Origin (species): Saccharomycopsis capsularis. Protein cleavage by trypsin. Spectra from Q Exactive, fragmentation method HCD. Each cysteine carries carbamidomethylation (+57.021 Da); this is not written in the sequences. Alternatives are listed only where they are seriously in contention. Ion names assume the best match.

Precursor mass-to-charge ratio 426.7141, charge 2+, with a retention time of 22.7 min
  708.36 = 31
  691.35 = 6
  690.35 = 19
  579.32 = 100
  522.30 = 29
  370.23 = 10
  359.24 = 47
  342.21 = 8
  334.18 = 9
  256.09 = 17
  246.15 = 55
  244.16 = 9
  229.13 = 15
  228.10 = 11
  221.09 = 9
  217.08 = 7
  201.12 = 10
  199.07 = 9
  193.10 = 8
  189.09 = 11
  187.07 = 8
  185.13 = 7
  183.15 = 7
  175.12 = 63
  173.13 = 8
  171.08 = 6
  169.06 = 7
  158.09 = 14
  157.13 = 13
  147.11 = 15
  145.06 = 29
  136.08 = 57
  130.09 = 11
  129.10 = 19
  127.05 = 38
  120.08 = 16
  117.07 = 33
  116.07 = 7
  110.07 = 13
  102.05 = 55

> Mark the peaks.
  175.12 y1
  246.15 y2
  359.24 y3
  522.30 y4
  579.32 y5
  708.36 y6
  145.06 b2
  158.09 y1-NH3
  229.13 y2-NH3
  342.21 y3-NH3
  690.35 y6-H2O
  127.05 b2-H2O
  256.09 b3-H2O
  117.07 a2
  157.13 int. LA-CO
  169.06 int. EG-H2O
  185.13 int. LA
  187.07 int. EG
  189.09 int. SE-CO
  193.10 int. GY-CO
  199.07 int. SE-H2O
  217.08 int. SE
  221.09 int. GY
  334.18 int. GYL
  102.05 imm(E)
  136.08 imm(Y)

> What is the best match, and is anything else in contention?
1) GSEGYLAR, probability 0.99

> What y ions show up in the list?
y1, y2, y3, y4, y5 and y6.

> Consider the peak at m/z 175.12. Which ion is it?
The ion observed at m/z 175.12 is y1. It represents the last residue (R), charge 1+.